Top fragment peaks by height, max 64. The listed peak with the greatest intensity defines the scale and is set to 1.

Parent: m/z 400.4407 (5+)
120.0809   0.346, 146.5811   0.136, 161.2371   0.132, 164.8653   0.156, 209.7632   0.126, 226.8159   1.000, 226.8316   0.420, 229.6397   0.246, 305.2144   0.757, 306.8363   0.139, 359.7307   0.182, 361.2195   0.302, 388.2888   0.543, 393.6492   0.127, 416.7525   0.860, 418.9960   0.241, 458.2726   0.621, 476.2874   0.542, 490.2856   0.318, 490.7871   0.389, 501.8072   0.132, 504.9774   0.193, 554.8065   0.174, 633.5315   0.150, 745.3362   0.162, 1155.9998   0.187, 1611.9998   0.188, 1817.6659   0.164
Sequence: K[TMTpro]RENFEK[TMTpro]PSVR (moderate, 80%); or [TMTpro]-KRENFEK[TMTpro]PSVR (very low, 10%)
Protein: Small ribosomal subunit protein bS21 (rpsU, Q6MR60)
Organism: Bdellovibrio bacteriovorus
Precursor neutral mass: 1997.167 Da
Identified fragments for the leading candidate:
120.0809   0.346 (immonium F), 146.5811   0.136 (none), 161.2371   0.132 (none), 164.8653   0.156 (none), 209.7632   0.126 (none), 226.8159   1.000 (none), 226.8316   0.420 (none), 229.6397   0.246 (y4^2), 305.2144   0.757 (tag ion), 306.8363   0.139 (none), 359.7307   0.182 (b3^2), 361.2195   0.302 (y3), 388.2888   0.543 (none), 393.6492   0.127 (none), 416.7525   0.860 (b4^2), 418.9960   0.241 (none), 458.2726   0.621 (y4), 476.2874   0.542 (none), 490.2856   0.318 (b5^2), 490.7871   0.389 (b5^2 iso1), 501.8072   0.132 (none), 504.9774   0.193 (none), 554.8065   0.174 (b6^2), 633.5315   0.150 (none), 745.3362   0.162 (none), 1155.9998   0.187 (none), 1611.9998   0.188 (none), 1817.6659   0.164 (none)

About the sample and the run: Proteins were proteolysed with trypsin. Note that the instrument was Orbitrap Fusion Lumos.